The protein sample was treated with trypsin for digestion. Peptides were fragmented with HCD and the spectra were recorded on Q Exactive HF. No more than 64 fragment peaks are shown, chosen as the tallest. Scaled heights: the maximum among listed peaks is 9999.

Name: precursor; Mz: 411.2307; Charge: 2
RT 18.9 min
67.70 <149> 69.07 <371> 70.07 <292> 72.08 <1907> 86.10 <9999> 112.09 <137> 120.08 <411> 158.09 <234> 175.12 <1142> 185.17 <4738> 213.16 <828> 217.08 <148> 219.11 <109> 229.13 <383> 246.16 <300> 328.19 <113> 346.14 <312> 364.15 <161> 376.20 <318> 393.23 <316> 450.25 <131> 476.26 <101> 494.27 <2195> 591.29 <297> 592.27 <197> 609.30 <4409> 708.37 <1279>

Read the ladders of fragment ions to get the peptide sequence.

From precursor m/z 411.2307 and charge 2+, the neutral mass comes to 820.447 Da.

y series (read from the C-terminus; start 19.018, water plus a proton):
y1 175.12: +156.10 = R
y2 246.16: +71.04 = A
y3 393.23: +147.07 = F
y4 494.27: +101.04 = T
y5 609.30: +115.03 = D
y6 708.37: +99.07 = V
Intact peptide (MH+) less the final y ion: 113.08 = L/I

Reading from the N-terminal end, the b series starts at a proton (1.007):
b2 213.16: +212.15 = perhaps L/I + V (order unknown)
b3 328.19: +115.03 = D

The peptide matched here is IVDTFAR; its mass is calculated as 820.444 Da. Caveat: nothing in these steps tells L from I.

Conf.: 0.99
Fragment annotation: y1 = 175.12, y2 = 246.16, y3 = 393.23, y4 = 494.27, y5 = 609.30, y6 = 708.37, b2 = 213.16, b3 = 328.19, y1-NH3 = 158.09, y2-NH3 = 229.13, y3-NH3 = 376.20, y4-H2O = 476.26, y5-H2O = 591.29, y5-NH3 = 592.27, a2 = 185.17, internal DT = 217.08, internal FA = 219.11, internal DTF-H2O = 346.14, internal DTF = 364.15, Imm-V = 72.08, Imm-L/I = 86.10, Imm-R-NH3 = 112.09, Imm-F = 120.08